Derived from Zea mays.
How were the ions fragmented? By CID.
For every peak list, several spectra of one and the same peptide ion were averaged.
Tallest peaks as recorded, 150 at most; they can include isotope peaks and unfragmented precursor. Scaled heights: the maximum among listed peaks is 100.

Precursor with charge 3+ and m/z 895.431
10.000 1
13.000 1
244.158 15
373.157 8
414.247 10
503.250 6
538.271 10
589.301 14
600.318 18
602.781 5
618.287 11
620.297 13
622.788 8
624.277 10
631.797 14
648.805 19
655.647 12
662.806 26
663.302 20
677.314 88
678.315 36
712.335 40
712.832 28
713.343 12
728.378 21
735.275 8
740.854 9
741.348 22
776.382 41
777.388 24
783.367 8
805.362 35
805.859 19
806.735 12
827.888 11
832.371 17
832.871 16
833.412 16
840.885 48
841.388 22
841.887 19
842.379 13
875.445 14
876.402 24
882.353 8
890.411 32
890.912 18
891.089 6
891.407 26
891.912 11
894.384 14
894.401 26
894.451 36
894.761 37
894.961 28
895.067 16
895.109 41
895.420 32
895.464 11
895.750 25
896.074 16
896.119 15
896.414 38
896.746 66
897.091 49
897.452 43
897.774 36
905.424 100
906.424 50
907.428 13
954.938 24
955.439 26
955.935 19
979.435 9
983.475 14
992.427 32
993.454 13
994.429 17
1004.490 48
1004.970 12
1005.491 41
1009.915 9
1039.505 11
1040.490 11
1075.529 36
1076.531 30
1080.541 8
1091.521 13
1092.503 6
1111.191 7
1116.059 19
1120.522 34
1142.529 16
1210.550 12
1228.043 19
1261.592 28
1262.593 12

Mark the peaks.
mz,ion
244.158,y2
620.297,y5
677.314,y6
776.382,y7
905.424,y8
1004.490,y9
1075.529,y10
538.271,y10++
602.781,y11++
1261.592,y12
414.247,b3
600.318,b4
728.378,b5
875.445,b6
1210.550,b9
662.806,b10++
712.335,b11++
740.854,b12++
805.362,b13++
840.885,b14++
890.411,b15++
954.938,b16++
622.788,y12-NH3++
832.371,b14-NH3++
895.420,precursor+++
373.157,int WW
663.302,b10++ isotope
678.315,y6 isotope
712.832,b11++ isotope
713.343,b11++ 2nd isotope
777.388,y7 isotope
805.859,b13++ isotope
832.871,b14-NH3++ isotope
841.388,b14++ isotope
841.887,b14++ 2nd isotope
842.379,b14++ 3rd isotope
890.912,b15++ isotope
891.407,b15++ 2nd isotope
891.912,b15++ 3rd isotope
895.750,precursor+++ isotope
896.074,precursor+++ 2nd isotope
896.414,precursor+++ 3rd isotope
906.424,y8 isotope
907.428,y8 2nd isotope
955.439,b16++ isotope
955.935,b16++ 2nd isotope
1005.491,y9 isotope
1076.531,y10 isotope
1262.593,y12 isotope

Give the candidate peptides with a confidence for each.
KVWWQFYGDNVGEAVEVGNFDPK [almost certain]

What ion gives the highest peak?
Peak m/z 905.424 -> y8: the last 8 residues (EVGNFDPK), charge 1+.

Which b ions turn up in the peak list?
b3, b4, b5, b6, b9, b10, b11, b12, b13, b14, b15 and b16.

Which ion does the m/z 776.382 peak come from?
The ion y7 accounts for m/z 776.382: the last 7 residues (VGNFDPK), charge 1+.

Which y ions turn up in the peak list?
y2, y5, y6, y7, y8, y9, y10, y11 and y12.